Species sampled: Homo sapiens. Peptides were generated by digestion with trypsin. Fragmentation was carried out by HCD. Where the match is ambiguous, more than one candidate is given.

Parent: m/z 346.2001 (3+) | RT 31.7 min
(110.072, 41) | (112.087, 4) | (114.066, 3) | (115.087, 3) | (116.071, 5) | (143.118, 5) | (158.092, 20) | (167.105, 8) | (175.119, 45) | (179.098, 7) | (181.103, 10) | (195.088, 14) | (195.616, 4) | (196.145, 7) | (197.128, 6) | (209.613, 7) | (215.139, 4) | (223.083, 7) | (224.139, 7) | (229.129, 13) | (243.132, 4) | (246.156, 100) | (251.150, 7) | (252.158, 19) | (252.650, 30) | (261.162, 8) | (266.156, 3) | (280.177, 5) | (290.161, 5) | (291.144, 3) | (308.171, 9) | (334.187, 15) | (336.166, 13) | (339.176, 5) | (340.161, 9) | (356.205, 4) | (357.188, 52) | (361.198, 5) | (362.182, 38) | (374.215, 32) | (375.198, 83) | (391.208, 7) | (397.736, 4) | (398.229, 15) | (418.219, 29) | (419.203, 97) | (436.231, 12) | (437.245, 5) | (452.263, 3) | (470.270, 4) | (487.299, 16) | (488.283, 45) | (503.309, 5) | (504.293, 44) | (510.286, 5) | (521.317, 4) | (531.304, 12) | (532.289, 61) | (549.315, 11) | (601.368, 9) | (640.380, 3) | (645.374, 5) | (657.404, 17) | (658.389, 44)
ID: QLHGLLQ[Deamidated]AR, 0.90
Modified residues: deamidation on Q7
Molecular formula: C45H77N15O13
Calculated monoisotopic mass: 1035.5825 Da
Precursor error: -3.9 ppm
Matched intensity: 72%
Bond coverage: 7 of 8
Protein match: Multiple inositol polyphosphate phosphatase 1 (MINPP1, Q9UNW1)
Observed mass: 1035.578 Da
Order not shown by the fragments: Q1-L2
Labelled peaks:
175.119	y1
246.156	y2
375.198	y3
488.283	y4
601.368	y5
658.389	y6
398.229	y7 2+
436.231	b4
549.315	b5
158.092	y1-NH3
229.129	y2-NH3
357.188	y3-H2O
470.270	y4-H2O
224.139	b2-H2O
361.198	b3-H2O
362.182	b3-NH3
181.103	b3-H2O 2+
418.219	b4-H2O
419.203	b4-NH3
209.613	b4-H2O 2+
531.304	b5-H2O
532.289	b5-NH3
266.156	b5-H2O 2+
645.374	b6-NH3
521.317	a5
195.088	int. HG
215.139	int. LQ[Deamidated]-CO
243.132	int. LQ[Deamidated]
251.150	int. LH
308.171	int. LHG
110.072	immonium H
112.087	immonium R-NH3